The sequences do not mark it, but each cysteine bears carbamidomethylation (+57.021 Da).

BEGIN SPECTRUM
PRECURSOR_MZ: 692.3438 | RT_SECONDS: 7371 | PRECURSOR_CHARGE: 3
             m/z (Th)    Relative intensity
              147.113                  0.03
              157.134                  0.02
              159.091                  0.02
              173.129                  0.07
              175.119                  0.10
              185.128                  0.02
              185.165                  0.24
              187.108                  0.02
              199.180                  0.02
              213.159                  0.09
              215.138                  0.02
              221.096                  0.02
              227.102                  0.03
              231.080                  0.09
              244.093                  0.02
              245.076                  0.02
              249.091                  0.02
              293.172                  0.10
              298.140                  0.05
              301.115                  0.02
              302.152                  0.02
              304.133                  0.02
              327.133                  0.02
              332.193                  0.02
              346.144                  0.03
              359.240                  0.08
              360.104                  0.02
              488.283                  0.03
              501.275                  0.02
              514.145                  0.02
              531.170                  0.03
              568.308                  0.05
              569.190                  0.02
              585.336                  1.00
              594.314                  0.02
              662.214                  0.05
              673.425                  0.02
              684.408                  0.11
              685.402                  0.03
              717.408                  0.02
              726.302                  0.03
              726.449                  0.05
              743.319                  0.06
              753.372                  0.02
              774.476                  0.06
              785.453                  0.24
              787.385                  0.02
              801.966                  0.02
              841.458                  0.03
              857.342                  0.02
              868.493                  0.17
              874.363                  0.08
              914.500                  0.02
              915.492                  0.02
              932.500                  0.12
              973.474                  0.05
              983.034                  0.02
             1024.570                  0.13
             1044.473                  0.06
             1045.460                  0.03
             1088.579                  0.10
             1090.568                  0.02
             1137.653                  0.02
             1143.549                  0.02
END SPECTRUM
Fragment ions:
int AL-CO 157.134
y1 175.119
int AL 185.128
a2 185.165
b2 213.159
int M(ox)T-CO 221.096
int PE 227.102
int M(ox)T-H2O 231.080
int DE 245.076
int M(ox)T 249.091
y5²⁺ 293.172
int PEA 298.140
int EGN 301.115
int MLG 302.152
int GVM(ox) 304.133
y3 359.240
int DDE 360.104
y4 488.283
y5-NH3 568.308
y5 585.336
y6 684.408
b7-NH3 726.302
b7 743.319
y7 785.453
b8-NH3 857.342
y8-CH4SO 868.493
b8 874.363
b10 1044.473
y10 1088.579
Best hit: VIDDEGNMLGVM(ox)TVPEALR
Estimated confidence: 99%
Chemical formula: C87H147N23O31S2
Monoisotopic mass: 2074.0075 Da
Precursor error: +1.0 ppm
Explained intensity: 72%
Backbone bonds with an ion: 11 of 18
Source protein: Translation initiation factor IF-3 (infC, A0A1Z3N990)
Protein's organism: Bdellovibrio bacteriovorus
Observed mass: 2074.010 Da

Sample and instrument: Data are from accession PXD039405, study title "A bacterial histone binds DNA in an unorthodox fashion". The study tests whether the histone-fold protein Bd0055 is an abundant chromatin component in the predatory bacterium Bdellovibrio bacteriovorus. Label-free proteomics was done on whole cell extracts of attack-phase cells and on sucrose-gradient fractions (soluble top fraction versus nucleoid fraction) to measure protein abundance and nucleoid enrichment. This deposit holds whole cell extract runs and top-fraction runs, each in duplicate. Conditions of this sample: organism: Bdellovibrio bacteriovorus; material: cells; extract: whole cell extract; method: Q Exactive, HCD, 120 min gradient. Proteins were subjected to digestion with trypsin. Fragmentation type: HCD.